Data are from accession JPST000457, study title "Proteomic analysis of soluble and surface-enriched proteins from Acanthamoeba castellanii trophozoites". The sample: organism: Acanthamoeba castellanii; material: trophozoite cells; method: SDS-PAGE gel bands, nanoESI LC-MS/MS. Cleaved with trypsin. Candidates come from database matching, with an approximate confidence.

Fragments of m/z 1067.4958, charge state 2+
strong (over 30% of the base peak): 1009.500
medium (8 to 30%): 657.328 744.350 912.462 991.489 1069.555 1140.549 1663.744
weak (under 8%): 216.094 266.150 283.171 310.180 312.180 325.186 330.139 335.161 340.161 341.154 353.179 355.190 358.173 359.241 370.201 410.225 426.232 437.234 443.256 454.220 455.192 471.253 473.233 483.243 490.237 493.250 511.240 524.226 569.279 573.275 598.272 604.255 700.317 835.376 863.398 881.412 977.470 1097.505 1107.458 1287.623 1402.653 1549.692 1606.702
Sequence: AATNLGGFDFMPPASP(ox)AYYK
Certainty: 0.99
Chemical formula: C99H140N22O29S | Calculated mass: 2132.9877 Da | Mass error: -5.0 ppm | Backbone bonds with an ion: 13 of 19
Peaks accounted for: 266.150 int(PPA); 310.180 y2; 340.161 b4-18; 358.173 b4; 471.253 b5; 473.233 y3; 657.328 y5; 744.350 y6; 912.462 y8; 991.489 y9-18; 1009.500 y9; 1140.549 y10; 1287.623 y11; 1402.653 y12; 1549.692 y13; 1606.702 y14; 1663.744 y15